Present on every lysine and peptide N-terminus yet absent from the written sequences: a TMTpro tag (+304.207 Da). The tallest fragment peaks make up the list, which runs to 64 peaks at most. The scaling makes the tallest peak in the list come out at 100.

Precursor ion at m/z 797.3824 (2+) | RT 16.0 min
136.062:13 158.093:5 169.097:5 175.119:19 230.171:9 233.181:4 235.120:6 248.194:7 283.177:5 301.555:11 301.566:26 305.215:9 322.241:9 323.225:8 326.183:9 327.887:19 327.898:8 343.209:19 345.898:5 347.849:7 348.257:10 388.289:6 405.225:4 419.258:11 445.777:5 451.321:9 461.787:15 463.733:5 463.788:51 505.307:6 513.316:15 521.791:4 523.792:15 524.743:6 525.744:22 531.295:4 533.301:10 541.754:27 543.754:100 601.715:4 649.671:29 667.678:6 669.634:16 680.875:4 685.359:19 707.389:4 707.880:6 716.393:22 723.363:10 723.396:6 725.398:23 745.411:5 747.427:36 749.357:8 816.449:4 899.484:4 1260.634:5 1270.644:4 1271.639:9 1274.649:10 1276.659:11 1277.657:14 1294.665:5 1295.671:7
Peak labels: 158.093 = y1-NH3 | 175.119 = y1 | 305.215 = whole tag | 326.183 = y3-NH3 | 343.209 = y3 | 419.258 = b1 | 505.307 = a2 | 513.316 = y5 | 533.301 = b2 | 747.427 = y7 | 749.357 = b4-H3PO4 | 816.449 = y8-H3PO4
Interpretation: NNM(ox)S(ph)PHGIPAR
Chance of being right: 99%
Competing matches: nothing close
Elemental formula: C57[13C]7H106N19[15N]2O22PS | Matched intensity: 19% | Backbone bonds with an ion: 6 of 10 | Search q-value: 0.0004 | Observed mass: 1592.750 Da

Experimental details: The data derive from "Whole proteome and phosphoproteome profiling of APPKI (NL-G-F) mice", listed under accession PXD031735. The sample comes from Mus musculus. Sample details: material: brain. Peptides were generated by digestion with trypsin. Precursors were fragmented using HCD; instrument: Q Exactive HF.